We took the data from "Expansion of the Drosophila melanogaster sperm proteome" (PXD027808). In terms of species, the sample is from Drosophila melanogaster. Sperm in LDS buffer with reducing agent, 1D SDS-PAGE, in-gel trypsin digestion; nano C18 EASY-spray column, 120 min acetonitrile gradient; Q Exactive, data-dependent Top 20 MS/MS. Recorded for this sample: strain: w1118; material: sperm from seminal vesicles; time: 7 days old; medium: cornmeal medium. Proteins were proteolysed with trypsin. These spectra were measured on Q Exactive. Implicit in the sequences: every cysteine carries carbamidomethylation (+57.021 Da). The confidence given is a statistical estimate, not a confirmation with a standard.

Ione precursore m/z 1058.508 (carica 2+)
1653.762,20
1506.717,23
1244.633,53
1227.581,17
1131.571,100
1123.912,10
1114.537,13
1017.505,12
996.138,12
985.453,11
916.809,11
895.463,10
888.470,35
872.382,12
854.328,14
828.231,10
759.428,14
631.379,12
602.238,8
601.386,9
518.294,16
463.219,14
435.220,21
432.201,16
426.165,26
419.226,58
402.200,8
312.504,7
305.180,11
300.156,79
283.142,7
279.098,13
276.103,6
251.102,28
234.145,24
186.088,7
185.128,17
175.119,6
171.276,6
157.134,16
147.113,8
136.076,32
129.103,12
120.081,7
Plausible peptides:
* ALDYFDFLNEEQIVNASK, probability 0.90
Cleavages seen: 15 of 17; Order taken from the database: A1-L2, D6-F7
Matched peaks: 120.081: immonium F; 129.103: y(1)-18; 136.076: immonium Y; 147.113: y(1); 157.134: a(2); 185.128: b(2); 186.088: int NA; 234.145: y(2); 251.102: int DY-28; 279.098: int DY; 300.156: b(3); 305.180: y(3); 402.200: y(4)-17; 419.226: y(4); 426.165: int DYF; 435.220: a(4); 463.219: b(4); 518.294: y(5); 631.379: y(6); 759.428: y(7); 872.382: b(7); 888.470: y(8); 985.453: b(8); 1017.505: y(9); 1114.537: y(10)-17; 1131.571: y(10); 1244.633: y(11); 1506.717: y(13)